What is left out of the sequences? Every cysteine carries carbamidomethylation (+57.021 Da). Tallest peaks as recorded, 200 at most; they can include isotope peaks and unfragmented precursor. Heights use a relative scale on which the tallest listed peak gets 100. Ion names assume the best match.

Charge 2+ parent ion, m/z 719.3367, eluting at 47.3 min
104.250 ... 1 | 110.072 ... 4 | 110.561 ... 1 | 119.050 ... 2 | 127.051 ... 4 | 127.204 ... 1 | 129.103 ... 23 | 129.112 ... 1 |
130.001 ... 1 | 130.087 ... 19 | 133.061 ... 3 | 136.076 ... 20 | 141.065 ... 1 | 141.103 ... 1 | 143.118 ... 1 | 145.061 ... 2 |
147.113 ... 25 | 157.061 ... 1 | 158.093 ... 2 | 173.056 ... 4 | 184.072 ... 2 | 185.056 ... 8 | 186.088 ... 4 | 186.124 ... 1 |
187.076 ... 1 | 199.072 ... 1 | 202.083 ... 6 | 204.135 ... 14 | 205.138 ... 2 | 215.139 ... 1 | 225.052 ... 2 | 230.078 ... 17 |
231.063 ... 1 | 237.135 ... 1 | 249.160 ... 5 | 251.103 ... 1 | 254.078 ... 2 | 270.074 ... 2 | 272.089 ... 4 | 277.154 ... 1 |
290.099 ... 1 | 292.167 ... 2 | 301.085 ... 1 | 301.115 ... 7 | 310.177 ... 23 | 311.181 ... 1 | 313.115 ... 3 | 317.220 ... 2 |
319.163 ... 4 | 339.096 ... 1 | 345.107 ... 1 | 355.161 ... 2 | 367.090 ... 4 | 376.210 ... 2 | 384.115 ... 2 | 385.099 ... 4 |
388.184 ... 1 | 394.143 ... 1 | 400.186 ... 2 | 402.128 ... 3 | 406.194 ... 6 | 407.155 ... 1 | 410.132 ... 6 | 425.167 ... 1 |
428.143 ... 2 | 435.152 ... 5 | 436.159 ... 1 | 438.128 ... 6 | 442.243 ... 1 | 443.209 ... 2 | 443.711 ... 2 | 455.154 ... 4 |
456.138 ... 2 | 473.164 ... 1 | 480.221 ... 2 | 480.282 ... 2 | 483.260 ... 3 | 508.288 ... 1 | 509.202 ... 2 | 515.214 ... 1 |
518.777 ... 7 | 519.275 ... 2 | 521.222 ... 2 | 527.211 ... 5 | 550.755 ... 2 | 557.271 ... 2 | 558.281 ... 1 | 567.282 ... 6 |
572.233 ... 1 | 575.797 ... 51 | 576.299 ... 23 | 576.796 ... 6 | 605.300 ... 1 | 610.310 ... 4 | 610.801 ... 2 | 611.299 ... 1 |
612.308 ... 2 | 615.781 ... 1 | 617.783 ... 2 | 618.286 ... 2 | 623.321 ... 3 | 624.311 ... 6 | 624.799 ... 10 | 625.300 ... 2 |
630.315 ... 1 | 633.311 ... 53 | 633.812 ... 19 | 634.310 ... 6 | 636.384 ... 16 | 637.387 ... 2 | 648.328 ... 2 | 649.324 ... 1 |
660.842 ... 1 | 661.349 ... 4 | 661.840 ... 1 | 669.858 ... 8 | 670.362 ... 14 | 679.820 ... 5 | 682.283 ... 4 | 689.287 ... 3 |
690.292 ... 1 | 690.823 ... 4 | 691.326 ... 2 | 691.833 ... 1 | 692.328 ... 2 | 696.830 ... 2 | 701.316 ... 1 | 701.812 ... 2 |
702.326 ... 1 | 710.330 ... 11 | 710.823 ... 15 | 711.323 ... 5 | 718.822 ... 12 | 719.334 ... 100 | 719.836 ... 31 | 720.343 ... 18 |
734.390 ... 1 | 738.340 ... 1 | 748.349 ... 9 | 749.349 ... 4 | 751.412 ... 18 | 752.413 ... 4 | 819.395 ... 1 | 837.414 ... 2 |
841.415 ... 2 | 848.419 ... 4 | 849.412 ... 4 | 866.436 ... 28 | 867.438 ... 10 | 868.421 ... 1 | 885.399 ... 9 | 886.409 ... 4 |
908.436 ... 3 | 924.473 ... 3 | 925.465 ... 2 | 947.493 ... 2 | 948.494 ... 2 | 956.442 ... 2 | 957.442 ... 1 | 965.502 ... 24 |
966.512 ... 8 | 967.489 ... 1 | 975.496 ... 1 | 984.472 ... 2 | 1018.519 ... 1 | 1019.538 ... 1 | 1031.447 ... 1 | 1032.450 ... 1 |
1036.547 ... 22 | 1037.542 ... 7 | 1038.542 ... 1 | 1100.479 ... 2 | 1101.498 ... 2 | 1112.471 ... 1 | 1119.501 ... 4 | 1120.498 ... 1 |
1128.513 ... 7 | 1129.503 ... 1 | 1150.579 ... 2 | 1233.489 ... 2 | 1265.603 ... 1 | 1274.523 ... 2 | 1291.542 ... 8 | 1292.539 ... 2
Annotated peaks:
m/z 129.10: y1-18
m/z 129.11: immonium R
m/z 130.09: y1-17
m/z 136.08: immonium Y
m/z 145.06: a2
m/z 147.11: y1
m/z 158.09: int NA-28
m/z 173.06: b2
m/z 186.09: int NA
m/z 202.08: int N(+0.98)N-28
m/z 230.08: int N(+0.98)N
m/z 231.06: int DN(+0.98)
m/z 249.16: int LY-28
m/z 270.07: b3-18
m/z 277.15: int LY
m/z 292.17: y2-18
m/z 301.12: int N(+0.98)NA
m/z 310.18: y2
m/z 311.18: y2+i
m/z 345.11: int DN(+0.98)N
m/z 376.21: y6^2
m/z 384.12: b4-18
m/z 385.10: b4-17
m/z 400.19: int N(+0.98)NAV
m/z 402.13: b4
m/z 442.24: int DRGL
m/z 455.15: b5-18
m/z 456.14: b5-17
m/z 473.16: b5
m/z 480.28: y4
m/z 483.26: y8^2
m/z 518.78: y9^2
m/z 519.28: y9^2+i
m/z 567.28: y10-17^2
m/z 572.23: b6
m/z 575.80: y10^2
m/z 576.30: y10^2+i
m/z 576.80: y10^2+2i
m/z 624.31: y11-18^2
m/z 624.80: y11-17^2
m/z 625.30: y11-17^2+i
m/z 633.31: y11^2
m/z 633.81: y11^2+i
m/z 634.31: y11^2+2i
m/z 636.38: y5
m/z 637.39: y5+i
m/z 690.82: y12^2
m/z 691.33: y12^2+i
m/z 691.83: y12^2+2i
m/z 710.33: precursor-18^2
m/z 710.82: precursor-17^2
m/z 711.32: precursor-17^2+i
m/z 719.33: precursor^2
m/z 719.84: precursor^2+i
m/z 720.34: precursor^2+2i
m/z 734.39: y6-17
m/z 751.41: y6
m/z 752.41: y6+i
m/z 848.42: y7-18
m/z 866.44: y7
m/z 867.44: y7+i
m/z 947.49: y8-18
m/z 948.49: y8-17
m/z 965.50: y8
m/z 966.51: y8+i
m/z 1018.52: y9-18
m/z 1036.55: y9
m/z 1150.58: y10
m/z 1265.60: y11
m/z 1274.52: b12-17
m/z 1291.54: b12
m/z 1292.54: b12+i
Best candidate: GDN(+0.98)NAVDDRGLYK
Conf.: 98%
Modified residues: deamidation on N3; Precursor mass error: +3.9 ppm; Intensity explained: 71%; Cleavages seen: 11 of 12; Observed mass: 1436.659 Da

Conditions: Sample organism: Homo sapiens. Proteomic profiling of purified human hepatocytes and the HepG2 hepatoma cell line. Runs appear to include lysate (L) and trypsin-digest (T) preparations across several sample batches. Sample details: method: Q Exactive, LC-MS/MS. The proteins underwent trypsin digestion. Fragmentation was done with HCD.